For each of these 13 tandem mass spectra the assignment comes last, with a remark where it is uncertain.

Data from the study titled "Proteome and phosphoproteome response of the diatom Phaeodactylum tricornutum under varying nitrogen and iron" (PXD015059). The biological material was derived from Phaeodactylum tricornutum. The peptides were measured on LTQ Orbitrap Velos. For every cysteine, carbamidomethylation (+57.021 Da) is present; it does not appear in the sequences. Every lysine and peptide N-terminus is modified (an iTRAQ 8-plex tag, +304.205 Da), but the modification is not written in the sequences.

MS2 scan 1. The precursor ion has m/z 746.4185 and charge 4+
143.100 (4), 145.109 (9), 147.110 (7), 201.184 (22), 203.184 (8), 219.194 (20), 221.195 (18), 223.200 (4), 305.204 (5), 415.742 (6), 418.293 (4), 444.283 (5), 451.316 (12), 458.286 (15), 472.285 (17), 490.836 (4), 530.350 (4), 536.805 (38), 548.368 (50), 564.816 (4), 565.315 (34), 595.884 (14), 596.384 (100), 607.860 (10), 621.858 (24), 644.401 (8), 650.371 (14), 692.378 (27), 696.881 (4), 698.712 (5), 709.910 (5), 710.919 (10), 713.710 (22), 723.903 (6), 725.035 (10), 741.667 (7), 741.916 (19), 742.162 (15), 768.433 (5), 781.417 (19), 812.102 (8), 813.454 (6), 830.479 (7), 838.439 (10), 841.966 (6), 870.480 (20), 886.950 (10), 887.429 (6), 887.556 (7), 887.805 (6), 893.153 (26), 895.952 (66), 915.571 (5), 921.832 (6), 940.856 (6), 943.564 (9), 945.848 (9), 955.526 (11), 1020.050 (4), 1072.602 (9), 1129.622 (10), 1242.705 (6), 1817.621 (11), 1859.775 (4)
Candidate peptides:
1. RAPSGGIEGLGFDNDPNKPK via the M+1 peak - 0.99
Peak assignments:
415.742,b6++
451.316,y1
472.285,b7++
490.836,y3++
536.805,b8++
548.368,y2
565.315,b9++
596.384,y5++
621.858,b10++
644.401,PNK internal
650.371,b11++
710.919,y7++
723.903,b12++
741.667,precursor-H2O++++
741.916,precursor-NH3++++
742.162,precursor-NH3++++ isotope
768.433,y8++
781.417,b13++
812.102,b18+++
813.454,b6-NH3
830.479,b6
838.439,b14++
841.966,y9++
870.480,y10++
886.950,b15-H2O++
887.429,b15-NH3++
895.952,b15++
915.571,a7
943.564,b7
955.526,y12++
1020.050,y13++
1072.602,b8
1129.622,b9
1242.705,b10

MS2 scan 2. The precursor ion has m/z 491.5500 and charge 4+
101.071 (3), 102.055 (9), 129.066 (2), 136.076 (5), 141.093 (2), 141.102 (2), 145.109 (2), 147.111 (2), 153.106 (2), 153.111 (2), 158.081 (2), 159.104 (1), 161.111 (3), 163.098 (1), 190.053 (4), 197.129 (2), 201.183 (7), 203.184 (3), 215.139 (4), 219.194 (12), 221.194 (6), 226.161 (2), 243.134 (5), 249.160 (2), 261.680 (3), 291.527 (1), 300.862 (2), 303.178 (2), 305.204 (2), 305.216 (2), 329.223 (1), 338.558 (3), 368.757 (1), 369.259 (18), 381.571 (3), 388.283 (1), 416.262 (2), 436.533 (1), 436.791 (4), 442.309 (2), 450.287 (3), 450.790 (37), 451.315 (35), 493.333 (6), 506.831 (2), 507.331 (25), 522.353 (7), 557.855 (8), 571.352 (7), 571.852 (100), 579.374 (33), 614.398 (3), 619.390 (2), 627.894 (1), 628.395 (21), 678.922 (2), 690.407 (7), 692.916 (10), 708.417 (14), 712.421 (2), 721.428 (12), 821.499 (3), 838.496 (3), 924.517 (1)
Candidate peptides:
1. KYIEIEGAK - 0.99
Peak assignments:
101.071,GA-CO internal
102.055,imm(E)
129.066,GA internal
136.076,imm(Y)
215.139,IE-CO internal
226.161,y1++
243.134,IE internal
261.680,y2++
305.216,whole tag
369.259,b1++
450.790,b2++
451.315,y1
507.331,b3++
522.353,y2
571.852,b4++
579.374,y3
619.390,b5-H2O++
628.395,b5++
690.407,y4-H2O
692.916,b6++
708.417,y4
712.421,b7-H2O++
721.428,b7++
821.499,y5

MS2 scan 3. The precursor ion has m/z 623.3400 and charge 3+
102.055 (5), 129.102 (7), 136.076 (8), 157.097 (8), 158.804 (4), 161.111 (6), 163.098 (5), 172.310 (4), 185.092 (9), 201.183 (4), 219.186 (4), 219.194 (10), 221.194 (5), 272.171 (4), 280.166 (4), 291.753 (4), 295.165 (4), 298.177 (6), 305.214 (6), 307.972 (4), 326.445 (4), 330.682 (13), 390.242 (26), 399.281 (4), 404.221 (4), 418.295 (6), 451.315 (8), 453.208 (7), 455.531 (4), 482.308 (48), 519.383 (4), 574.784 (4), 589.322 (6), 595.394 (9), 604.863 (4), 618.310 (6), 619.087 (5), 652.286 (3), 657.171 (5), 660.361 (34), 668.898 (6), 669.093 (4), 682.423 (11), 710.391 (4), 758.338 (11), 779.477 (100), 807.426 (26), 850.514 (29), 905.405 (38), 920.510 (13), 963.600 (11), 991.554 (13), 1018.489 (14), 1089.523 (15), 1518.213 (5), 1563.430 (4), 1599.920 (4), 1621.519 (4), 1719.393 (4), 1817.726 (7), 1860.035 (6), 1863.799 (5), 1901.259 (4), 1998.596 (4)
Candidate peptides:
1. S(+79.97)QSAFLAPSIPLPR - 0.55
2. SQS(+79.97)AFLAPSIPLPR - 0.40
Too few site-determining ions to place the modification firmly.
Peak assignments (best match):
157.097,PS-CO internal
185.092,PS internal
272.171,y2
280.166,PSI-H2O internal
298.177,PSI internal
305.214,whole tag
390.242,y7++
482.308,y4
589.322,b3-H3PO4
595.394,y5
660.361,b4-H3PO4
682.423,y6
758.338,b4
779.477,y7
807.426,b5-H3PO4
850.514,y8
905.405,b5
920.510,b6-H3PO4
963.600,y9
991.554,b7-H3PO4
1018.489,b6
1089.523,b7

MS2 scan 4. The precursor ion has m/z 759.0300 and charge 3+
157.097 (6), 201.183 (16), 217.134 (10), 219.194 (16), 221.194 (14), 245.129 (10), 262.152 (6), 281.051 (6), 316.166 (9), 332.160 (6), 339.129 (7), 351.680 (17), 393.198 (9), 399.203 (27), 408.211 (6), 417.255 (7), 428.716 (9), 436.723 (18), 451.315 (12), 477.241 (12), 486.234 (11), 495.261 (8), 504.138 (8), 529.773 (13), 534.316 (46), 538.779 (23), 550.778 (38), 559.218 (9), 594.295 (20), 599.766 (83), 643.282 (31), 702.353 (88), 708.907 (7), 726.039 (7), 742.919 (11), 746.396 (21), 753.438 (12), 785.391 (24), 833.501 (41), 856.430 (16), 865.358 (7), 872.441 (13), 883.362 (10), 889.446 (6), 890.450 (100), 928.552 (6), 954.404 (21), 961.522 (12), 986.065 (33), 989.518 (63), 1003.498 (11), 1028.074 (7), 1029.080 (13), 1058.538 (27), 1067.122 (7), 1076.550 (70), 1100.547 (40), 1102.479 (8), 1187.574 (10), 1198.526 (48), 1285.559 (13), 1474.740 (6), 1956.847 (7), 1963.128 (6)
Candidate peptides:
1. GATPDSGVSPFAT(+79.97)PQSQSR via the M+1 peak - 0.98
Peak assignments:
157.097,GV internal
217.134,PF-CO internal
245.129,PF internal
262.152,y2
316.166,PFA internal
332.160,SPF internal
351.680,y6++
393.198,y7-H3PO4++
428.716,y8-H3PO4++
477.241,y4
534.316,b3
550.778,y10-H3PO4++
594.295,y11-H3PO4++
599.766,y10++
643.282,y11++
702.353,y6
726.039,precursor-H3PO4+++
746.396,b5
785.391,y7-H3PO4
856.430,y8-H3PO4
865.358,y7-H2O
872.441,b7-H2O
883.362,y7
890.450,b7
954.404,y8
961.522,a8
989.518,b8
1003.498,y9-H3PO4
1058.538,b9-H2O
1076.550,b9
1100.547,y10-H3PO4
1187.574,y11-H3PO4
1198.526,y10
1285.559,y11
1474.740,b13-H3PO4

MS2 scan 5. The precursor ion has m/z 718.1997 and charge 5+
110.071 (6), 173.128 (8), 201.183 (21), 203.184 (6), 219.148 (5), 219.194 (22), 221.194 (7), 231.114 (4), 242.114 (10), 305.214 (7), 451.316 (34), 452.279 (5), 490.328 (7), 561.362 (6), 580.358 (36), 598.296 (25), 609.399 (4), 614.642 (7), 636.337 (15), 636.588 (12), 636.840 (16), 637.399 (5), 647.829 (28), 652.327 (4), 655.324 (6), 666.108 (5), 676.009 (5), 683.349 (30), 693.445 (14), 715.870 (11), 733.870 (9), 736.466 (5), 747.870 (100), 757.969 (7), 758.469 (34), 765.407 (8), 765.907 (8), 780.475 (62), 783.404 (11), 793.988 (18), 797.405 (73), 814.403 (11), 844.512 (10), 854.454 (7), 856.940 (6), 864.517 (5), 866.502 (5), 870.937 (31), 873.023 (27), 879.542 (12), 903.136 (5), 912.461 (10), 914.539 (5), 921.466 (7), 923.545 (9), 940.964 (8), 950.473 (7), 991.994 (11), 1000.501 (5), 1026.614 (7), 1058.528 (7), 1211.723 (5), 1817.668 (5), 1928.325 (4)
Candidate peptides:
1. FM(+15.99)SQPFHVAEVFTGTAGKFVSLEK via the M+1 peak - 0.98
Peak assignments:
110.071,imm(H)
305.214,whole tag
451.316,y1
452.279,b1
490.328,GK internal
561.362,AGK internal
580.358,y2
598.296,b7++
637.399,GKF internal
647.829,b8++
683.349,b9++
693.445,y3
736.466,GKFV internal
747.870,b10++
758.469,y8++
780.475,y4
793.988,y9++
797.405,b11++
814.403,b4
844.512,y10++
864.517,y11-NH3++
870.937,b12++
873.023,y11++
879.542,y5
903.136,b19+++
912.461,b13-H2O++
914.539,y12-H2O++
921.466,b13++
923.545,y12++
940.964,b14-H2O++
1000.501,b15++
1026.614,y6
1058.528,b6

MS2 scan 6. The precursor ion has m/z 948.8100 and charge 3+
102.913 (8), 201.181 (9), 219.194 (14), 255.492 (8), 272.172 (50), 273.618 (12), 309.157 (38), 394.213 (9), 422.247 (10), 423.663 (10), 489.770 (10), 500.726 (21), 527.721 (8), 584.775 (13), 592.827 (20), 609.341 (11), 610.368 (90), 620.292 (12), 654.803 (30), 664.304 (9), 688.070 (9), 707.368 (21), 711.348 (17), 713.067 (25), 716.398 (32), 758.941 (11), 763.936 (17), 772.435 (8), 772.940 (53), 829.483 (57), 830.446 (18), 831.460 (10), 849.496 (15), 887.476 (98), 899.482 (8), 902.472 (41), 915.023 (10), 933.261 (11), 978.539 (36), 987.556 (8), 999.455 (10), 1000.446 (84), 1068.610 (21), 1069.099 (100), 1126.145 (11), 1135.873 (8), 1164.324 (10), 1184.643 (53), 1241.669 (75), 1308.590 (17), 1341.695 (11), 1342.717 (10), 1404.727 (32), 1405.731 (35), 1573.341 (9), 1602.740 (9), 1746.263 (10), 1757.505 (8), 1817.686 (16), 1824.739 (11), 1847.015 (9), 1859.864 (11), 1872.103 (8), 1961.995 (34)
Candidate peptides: unidentified

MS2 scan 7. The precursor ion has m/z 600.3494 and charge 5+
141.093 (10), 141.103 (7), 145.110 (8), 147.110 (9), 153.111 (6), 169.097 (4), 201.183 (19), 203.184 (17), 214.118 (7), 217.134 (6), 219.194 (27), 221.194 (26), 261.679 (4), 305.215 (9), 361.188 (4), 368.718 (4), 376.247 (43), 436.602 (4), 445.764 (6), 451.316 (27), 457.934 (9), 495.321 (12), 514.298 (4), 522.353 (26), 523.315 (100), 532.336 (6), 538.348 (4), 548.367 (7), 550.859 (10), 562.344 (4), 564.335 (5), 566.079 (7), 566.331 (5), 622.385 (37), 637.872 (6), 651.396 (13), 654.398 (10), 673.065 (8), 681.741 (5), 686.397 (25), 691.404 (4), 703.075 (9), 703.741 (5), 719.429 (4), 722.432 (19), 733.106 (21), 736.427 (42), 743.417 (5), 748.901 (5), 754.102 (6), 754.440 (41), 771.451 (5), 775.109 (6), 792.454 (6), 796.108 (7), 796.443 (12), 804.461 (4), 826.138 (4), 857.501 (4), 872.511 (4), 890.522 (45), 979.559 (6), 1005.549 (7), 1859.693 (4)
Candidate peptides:
1. AFVNPFM(+15.99)KKDPAAEAK via the M+1 peak - 0.85
2. AFVNP(+15.99)FMKKDPAAEAK via the M+1 peak - 0.15
Too few site-determining ions to place the modification firmly.
Peak assignments (best match):
141.103,PA-CO internal
169.097,PA internal
214.118,VN internal
261.679,y2++
305.215,whole tag
361.188,FVN internal
376.247,b1
445.764,y6++
451.316,y1
495.321,a2
522.353,y2
523.315,b2
622.385,b3
651.396,y3
673.065,y10+++
703.075,b10+++
719.429,y8++
722.432,y4
736.427,b4
754.440,y12+++
792.454,y13+++
872.511,y6-H2O
890.522,y6
1005.549,y7

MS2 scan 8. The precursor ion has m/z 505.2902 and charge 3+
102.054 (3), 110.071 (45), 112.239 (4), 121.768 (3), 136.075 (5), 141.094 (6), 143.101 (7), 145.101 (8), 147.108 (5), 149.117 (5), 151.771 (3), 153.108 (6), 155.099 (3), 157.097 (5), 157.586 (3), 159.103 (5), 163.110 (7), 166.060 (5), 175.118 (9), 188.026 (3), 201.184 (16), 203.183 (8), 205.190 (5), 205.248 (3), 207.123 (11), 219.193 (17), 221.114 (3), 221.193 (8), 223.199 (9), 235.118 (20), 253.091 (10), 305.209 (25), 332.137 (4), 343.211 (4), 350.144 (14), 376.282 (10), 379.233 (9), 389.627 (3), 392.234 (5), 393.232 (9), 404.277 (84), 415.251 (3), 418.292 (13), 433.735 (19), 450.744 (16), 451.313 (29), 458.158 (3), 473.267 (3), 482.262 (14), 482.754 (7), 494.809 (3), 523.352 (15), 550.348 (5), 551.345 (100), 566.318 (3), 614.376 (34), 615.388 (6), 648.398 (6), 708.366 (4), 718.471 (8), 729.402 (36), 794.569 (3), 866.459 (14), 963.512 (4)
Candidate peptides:
1. VFPHDYK - 0.99
Peak assignments:
110.071,imm(H)
136.075,imm(Y)
207.123,PH-CO internal
235.118,PH internal
253.091,HD internal
305.209,whole tag
350.144,PHD internal
376.282,a1
393.232,b4++
404.277,b1
433.735,y4++
450.744,b5++
451.313,y1
482.262,y5++
523.352,a2
551.345,b2
614.376,y2
615.388,y2 isotope
648.398,b3
729.402,y3
866.459,y4
963.512,y5

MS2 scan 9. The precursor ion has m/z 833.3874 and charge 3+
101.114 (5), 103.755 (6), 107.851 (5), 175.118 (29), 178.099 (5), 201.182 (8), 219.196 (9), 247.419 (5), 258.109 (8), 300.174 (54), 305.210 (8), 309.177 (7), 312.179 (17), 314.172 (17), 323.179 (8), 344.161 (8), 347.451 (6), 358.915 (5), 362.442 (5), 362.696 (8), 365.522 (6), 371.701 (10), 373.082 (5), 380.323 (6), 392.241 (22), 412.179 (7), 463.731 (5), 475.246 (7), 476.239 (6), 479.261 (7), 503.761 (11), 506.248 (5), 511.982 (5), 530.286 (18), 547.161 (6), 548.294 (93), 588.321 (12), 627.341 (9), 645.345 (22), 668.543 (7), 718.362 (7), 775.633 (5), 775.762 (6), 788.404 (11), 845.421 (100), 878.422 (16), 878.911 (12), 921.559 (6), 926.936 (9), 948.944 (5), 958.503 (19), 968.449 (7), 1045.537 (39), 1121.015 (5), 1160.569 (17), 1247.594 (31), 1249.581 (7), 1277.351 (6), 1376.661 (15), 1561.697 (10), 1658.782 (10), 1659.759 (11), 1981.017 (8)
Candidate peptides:
1. SSS(+79.97)PPPGQESDSIGAELYHR - 0.95
Peak assignments:
175.118,y1
258.109,QE internal
305.210,whole tag
312.179,y2
314.172,AEL internal
392.241,b1
412.179,PGQE internal
475.246,y3
479.261,b2
548.294,b3-H3PO4
588.321,y4
645.345,b4-H3PO4
788.404,y6
845.421,y7
878.422,y16++
878.911,y16++ isotope
926.936,y17++
958.503,y8
1045.537,y9
1160.569,y10
1247.594,y11
1249.581,precursor++
1376.661,y12
1561.697,y14
1658.782,y15
1659.759,y15 isotope

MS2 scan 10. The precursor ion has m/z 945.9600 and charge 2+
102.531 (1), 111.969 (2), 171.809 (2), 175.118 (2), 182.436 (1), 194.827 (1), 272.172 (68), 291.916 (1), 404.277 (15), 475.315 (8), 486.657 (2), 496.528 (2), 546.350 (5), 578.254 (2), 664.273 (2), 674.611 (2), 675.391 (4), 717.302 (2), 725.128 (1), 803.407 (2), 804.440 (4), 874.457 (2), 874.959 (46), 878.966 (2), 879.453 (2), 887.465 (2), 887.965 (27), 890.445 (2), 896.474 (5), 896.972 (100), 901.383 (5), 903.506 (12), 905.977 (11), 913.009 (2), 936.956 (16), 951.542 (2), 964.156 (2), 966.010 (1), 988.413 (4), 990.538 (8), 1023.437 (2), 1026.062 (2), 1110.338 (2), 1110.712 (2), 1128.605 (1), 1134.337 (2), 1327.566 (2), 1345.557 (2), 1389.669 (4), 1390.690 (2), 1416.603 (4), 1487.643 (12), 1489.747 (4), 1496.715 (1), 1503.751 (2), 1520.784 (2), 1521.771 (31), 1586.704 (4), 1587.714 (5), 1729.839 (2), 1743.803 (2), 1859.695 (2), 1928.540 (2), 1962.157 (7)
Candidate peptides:
1. VAAEEVSPSYTT(+79.97)PR - 0.95
Peak assignments:
175.118,y1
272.172,y2
404.277,b1
475.315,b2
546.350,b3
664.273,y11-H2O++
675.391,b4
717.302,y5
803.407,y7-H3PO4
804.440,b5
890.445,y8-H3PO4
896.972,precursor-H3PO4++
901.383,y7
903.506,b6
936.956,precursor-H2O++
988.413,y8
990.538,b7
1327.566,y11-H2O
1345.557,y11
1389.669,y13-H3PO4
1390.690,y13-H3PO4 isotope
1416.603,y12
1487.643,y13
1521.771,b12-H3PO4

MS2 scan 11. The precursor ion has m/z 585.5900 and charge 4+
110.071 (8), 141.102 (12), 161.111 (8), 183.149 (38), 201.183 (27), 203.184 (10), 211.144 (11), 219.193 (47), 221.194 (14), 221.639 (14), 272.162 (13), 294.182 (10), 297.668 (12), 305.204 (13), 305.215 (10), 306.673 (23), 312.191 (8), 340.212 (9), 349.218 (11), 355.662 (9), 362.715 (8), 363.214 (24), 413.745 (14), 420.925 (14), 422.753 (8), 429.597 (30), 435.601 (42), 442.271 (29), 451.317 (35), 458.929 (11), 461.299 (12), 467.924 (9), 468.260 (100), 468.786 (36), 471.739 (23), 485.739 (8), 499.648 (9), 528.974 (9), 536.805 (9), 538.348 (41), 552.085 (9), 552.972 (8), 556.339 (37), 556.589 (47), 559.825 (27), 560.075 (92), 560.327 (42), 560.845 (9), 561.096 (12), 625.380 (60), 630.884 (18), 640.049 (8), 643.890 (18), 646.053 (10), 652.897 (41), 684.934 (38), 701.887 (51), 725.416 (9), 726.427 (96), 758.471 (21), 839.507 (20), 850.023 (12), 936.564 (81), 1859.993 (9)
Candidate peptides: no confident match

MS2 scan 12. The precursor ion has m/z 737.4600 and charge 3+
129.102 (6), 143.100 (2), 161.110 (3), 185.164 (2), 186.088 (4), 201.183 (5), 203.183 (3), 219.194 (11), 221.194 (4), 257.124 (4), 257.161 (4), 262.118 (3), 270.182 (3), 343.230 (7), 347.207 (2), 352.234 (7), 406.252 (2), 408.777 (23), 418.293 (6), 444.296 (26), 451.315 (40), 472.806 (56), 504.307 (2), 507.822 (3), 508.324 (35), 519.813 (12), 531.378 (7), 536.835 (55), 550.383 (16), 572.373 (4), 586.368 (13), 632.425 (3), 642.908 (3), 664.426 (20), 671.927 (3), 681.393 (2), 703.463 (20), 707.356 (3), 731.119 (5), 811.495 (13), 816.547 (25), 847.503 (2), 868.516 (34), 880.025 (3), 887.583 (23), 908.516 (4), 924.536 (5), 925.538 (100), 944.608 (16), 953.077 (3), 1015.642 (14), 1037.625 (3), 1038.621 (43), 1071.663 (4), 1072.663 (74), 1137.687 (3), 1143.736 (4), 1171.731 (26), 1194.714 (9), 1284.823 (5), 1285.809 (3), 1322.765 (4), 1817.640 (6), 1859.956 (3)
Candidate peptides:
1. IITAIAGAGVLGGFNVK via the M+1 peak - 0.99
Peak assignments:
186.088,GAG internal
257.124,AGAG internal
262.118,FN internal
270.182,GVL internal
406.252,y4++
418.293,b1
451.315,y1
519.813,y7++
531.378,b2
550.383,y2
632.425,b3
664.426,y3
703.463,b4
731.119,precursor-H2O+++
811.495,y4
816.547,b5
868.516,y5
887.583,b6
908.516,y6-NH3
925.538,y6
944.608,b7
1015.642,b8
1038.621,y7
1072.663,b9
1137.687,y8
1143.736,a10
1171.731,b10
1194.714,y9
1284.823,b11
1285.809,b11 isotope
1322.765,y11

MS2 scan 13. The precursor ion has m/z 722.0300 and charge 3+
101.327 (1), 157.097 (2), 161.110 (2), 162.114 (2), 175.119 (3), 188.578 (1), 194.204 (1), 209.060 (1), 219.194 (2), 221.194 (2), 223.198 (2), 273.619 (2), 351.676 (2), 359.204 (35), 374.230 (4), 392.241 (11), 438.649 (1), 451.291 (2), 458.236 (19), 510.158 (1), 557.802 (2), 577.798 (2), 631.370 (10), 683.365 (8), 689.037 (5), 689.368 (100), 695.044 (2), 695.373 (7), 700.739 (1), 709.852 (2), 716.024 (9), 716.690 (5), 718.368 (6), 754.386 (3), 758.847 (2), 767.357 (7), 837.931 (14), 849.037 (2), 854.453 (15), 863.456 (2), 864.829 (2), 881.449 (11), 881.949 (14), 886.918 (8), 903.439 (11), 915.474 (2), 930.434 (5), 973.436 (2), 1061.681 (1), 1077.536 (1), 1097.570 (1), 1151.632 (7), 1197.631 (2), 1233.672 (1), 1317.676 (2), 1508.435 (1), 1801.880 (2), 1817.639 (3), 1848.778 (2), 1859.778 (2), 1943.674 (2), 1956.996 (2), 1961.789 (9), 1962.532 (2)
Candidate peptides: no reliable match